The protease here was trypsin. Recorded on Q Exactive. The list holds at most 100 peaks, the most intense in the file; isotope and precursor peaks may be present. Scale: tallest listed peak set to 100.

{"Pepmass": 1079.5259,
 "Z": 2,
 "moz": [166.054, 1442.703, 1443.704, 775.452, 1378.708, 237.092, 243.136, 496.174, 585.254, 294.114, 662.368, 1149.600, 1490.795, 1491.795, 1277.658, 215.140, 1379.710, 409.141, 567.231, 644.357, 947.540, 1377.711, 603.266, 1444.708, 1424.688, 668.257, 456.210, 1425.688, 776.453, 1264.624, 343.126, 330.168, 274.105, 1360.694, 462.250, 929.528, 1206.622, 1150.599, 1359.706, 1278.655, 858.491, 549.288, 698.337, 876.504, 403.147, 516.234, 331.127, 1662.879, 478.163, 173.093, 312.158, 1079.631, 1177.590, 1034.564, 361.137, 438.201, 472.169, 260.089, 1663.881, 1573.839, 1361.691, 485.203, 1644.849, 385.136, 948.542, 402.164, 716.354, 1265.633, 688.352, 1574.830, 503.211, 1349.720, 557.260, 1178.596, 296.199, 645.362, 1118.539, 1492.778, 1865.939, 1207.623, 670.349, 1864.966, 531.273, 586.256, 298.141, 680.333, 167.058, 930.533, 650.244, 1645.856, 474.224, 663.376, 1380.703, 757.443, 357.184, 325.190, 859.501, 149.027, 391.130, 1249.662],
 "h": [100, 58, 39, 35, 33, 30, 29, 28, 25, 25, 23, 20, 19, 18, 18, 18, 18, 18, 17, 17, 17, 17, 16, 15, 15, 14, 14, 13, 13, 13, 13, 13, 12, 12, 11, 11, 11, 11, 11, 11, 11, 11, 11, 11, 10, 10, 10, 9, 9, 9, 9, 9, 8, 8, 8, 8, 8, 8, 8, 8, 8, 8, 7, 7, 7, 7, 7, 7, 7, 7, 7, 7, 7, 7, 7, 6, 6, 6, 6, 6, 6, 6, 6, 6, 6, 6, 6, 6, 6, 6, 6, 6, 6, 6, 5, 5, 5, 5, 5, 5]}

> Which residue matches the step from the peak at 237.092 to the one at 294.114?
The gap amounts to 57.022; the matching residue is glycine (G) at residue mass 57.021.

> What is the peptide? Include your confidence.
IESADSIPNLHSIITASDGAM[+15.9949], confident, 99%

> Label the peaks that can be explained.
y1 166.05 | y1 13C 167.06 | y2-CH4SO 173.09 | a2 215.14 | y2 237.09 | b2 243.14 | SDG internal 260.09 | SAD internal 274.11 | y3 294.11 | b3-H2O 312.16 | IPN internal 325.19 | b3 330.17 | ASDG internal 331.13 | SADS internal 361.14 | y4-H2O 391.13 | ESAD internal 403.15 | y4 409.14 | PNLH internal 462.25 | y5-H2O 478.16 | y5 496.17 | y6-CH4SO 503.21 | b5 516.23 | b6-H2O 585.25 | b6-H2O 13C 586.26 | b6 603.27 | y7-H2O 650.24 | PNLHSI internal 662.37 | PNLHSI internal 13C 663.38 | y7 668.26 | a7 688.35 | b7-H2O 698.34 | b7 716.35 | a11 1149.60 | a11 13C 1150.60 | b11 1177.59 | b11 13C 1178.60 | b12 1264.62 | b12 13C 1265.63 | a13 1349.72 | b13-H2O 1359.71 | b13-NH3 1360.69 | b13-NH3 13C 1361.69 | b13 1377.71 | y14-CH4SO 1378.71 | y14-CH4SO 13C 1379.71 | y14-CH4SO 13C2 1380.70 | y14-H2O 1424.69 | y14-H2O 13C 1425.69 | y14 1442.70 | y14 13C 1443.70 | y14 13C2 1444.71 | b14 1490.80 | y15-CH4SO 1491.80 | b15-H2O 1573.84 | b15-H2O 13C 1574.83 | b16 1662.88 | b16 13C 1663.88

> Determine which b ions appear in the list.
b2, b3, b5, b6, b7, b11, b12, b13, b14 and b16.